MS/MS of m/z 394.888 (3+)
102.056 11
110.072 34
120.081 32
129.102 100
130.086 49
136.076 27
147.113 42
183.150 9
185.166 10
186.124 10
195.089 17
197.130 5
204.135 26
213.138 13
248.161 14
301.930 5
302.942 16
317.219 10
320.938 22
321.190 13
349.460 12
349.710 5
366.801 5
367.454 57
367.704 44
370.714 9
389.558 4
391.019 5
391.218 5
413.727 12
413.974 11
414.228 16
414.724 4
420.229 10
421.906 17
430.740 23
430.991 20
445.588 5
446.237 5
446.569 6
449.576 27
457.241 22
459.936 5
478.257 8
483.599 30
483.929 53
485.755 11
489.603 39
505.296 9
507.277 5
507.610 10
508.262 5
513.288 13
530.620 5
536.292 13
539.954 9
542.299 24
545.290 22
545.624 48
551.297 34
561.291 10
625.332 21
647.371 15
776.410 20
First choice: VLGHEAAGTVTK
Posterior probability: 99%
Molecular formula: C51H87N15O17; Backbone bonds with an ion: 8 of 11; From protein: Sorbitol dehydrogenase (Sord, Q64442); Position in protein: 67-78; Termini: one end was not made by the enzyme
Fragment matches: y1 +K = 147.11, y2 +T = 248.16, y5 +GTV = 505.30, y7 +AA = 647.37, y8 +E = 776.41, y9 2+ +H = 457.24, y10 2+ +G = 485.76, y11 2+ +L = 542.30, b5 = 536.29, y1-H2O = 129.10, y1-NH3 = 130.09, a2 = 185.17, immonium E = 102.06, immonium H = 110.07

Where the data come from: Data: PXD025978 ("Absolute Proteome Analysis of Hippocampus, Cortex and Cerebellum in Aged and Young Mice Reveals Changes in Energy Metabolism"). The sample originates from Mus musculus. Sample conditions: strain: C57BL/10J; extract: SDS lysate, MED FASP LysC and trypsin digest. Proteins were digested with trypsin. MS2 spectra: HCD, acquired on Q Exactive HF.